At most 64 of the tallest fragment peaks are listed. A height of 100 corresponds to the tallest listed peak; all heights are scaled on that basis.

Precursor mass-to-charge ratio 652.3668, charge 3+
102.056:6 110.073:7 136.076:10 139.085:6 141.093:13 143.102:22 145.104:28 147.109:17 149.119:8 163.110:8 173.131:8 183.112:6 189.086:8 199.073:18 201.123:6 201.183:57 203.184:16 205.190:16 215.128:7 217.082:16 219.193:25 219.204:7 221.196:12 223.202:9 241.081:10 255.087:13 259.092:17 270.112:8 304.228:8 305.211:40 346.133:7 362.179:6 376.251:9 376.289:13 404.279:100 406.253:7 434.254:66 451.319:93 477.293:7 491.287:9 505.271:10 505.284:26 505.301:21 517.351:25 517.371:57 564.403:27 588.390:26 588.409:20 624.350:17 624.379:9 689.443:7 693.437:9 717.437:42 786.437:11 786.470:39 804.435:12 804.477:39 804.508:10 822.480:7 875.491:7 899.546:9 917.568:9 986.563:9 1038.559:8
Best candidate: (+304.21)-VIAESLSEEEIK(+304.21)
Confidence in the match: 99%
Mods: an iTRAQ 8-plex tag on the N-terminus and an iTRAQ 8-plex tag on K12 | Molecular formula: C72[13C]14H147N19[15N]2O29 | Error: -15.2 ppm | Intensity explained: 44% | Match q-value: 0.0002
Annotation: 451.319 (y1), 564.403 (y2), 693.437 (y3), 822.480 (y4), 1038.559 (y6), 404.279 (b1), 517.371 (b2), 588.409 (b3), 717.437 (b4), 804.477 (b5), 917.568 (b6), 786.470 (b5-H2O), 899.546 (b6-H2O), 986.563 (b7-H2O), 376.289 (a1), 102.056 (imm(E)), 305.211 (whole tag)

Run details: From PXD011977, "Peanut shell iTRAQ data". Biological source: Arachis hypogaea. Recorded for this sample: run type: fraction series; material: shell; extract: high-pH reversed-phase peptide fraction; itraq channels: mixed treatment conditions. The proteins underwent trypsin digestion. Spectra from TripleTOF 5600.